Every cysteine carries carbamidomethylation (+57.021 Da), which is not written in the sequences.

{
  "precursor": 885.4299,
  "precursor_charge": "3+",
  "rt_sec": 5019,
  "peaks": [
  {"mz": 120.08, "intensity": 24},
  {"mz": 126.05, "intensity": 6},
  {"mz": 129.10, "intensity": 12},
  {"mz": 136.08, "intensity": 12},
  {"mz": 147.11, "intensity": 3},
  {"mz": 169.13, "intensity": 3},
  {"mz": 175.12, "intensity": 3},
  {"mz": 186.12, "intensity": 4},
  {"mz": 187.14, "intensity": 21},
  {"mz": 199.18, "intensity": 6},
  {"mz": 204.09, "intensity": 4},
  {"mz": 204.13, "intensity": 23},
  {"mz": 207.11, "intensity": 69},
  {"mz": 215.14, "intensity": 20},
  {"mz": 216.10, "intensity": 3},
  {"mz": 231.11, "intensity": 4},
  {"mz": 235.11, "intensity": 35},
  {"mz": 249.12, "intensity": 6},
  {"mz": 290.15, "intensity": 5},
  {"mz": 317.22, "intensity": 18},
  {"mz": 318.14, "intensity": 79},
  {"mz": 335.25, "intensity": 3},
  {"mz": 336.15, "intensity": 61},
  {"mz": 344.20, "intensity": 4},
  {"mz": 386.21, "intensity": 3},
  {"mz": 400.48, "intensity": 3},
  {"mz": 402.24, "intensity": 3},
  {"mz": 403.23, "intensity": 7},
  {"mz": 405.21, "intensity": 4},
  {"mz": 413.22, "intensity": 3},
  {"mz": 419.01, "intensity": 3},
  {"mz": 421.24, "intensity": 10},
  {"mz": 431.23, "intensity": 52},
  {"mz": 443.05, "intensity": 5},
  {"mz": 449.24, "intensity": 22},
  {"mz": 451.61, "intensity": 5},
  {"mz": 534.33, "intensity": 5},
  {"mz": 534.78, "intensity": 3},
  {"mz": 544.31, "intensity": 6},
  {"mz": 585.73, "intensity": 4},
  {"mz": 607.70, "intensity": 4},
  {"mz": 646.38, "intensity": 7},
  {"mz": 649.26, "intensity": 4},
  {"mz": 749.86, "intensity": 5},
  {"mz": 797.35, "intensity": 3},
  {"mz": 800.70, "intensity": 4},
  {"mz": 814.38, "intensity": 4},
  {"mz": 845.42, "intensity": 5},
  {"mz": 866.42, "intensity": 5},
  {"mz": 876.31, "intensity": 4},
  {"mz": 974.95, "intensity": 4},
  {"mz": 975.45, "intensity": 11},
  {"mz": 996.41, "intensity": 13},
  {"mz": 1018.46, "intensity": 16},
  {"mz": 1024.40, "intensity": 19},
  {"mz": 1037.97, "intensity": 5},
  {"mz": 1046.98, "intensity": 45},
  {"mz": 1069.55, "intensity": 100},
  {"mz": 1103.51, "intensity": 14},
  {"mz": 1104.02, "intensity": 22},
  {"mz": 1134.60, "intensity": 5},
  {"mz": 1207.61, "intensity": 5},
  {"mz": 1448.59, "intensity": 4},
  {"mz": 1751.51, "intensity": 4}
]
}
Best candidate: SFTLIGSSSFEEYHPPNDESLLGK
Match confidence: very high, 99%
Mods: none | Molecular formula: C119H176N28O41 | Calculated mass: 2653.2548 Da | Precursor error: +4.9 ppm | Matched intensity: 80% | Bonds covered: 13 of 23 | From protein: Dolichyl-diphosphooligosaccharide--protein glycosyltransferase subunit 1 (OST1, P41543) | Position in protein: 174-197 | Taxon: Saccharomyces cerevisiae | Peptide ends: one end was not made by the enzyme | Residues whose order the peaks leave open: S1-F2, S8-F10, E12-H14, P15-D18, E19-L21
Ion assignments:
- y1 +K, 147.11
- y2 +G, 204.13
- y3 +L, 317.22
- y6 +ESL, 646.38
- y10, 1069.55
- y13(2+) +EYH, 749.86
- y14(2+) +E, 814.38
- y17(2+) +SSF, 974.95
- y18(2+) +S, 1018.46
- y19(2+) +G, 1046.98
- y20(2+) +I, 1103.51
- b2 +SF, 235.11
- b3 +T, 336.15
- b4 +L, 449.24
- y1-H2O, 129.10
- y2-H2O, 186.12
- y19-H2O(2+), 1037.97
- b3-H2O, 318.14
- b4-H2O, 431.23
- b5-H2O, 544.31
- a2, 207.11
- a4, 421.24
- internal TL-CO, 187.14
- internal TL, 215.14
- internal FT-H2O, 231.11
- internal FT, 249.12
- immonium F, 120.08
- immonium Y, 136.08
- y20(2+) isotope, 1104.02

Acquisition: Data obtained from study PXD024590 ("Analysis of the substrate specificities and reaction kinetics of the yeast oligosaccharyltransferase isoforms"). Sampled organism(s): Saccharomyces cerevisiae. The sample: strain: BY4742 derivative; material: purified oligosaccharyltransferase complex; genotype: OST3 complex only (ost6 deletion, OST3 overexpression, OST4-1D4 tag); extract: tryptic peptides, EndoH deglycosylated. Digested with trypsin. Which instrument and fragmentation? Q Exactive and HCD.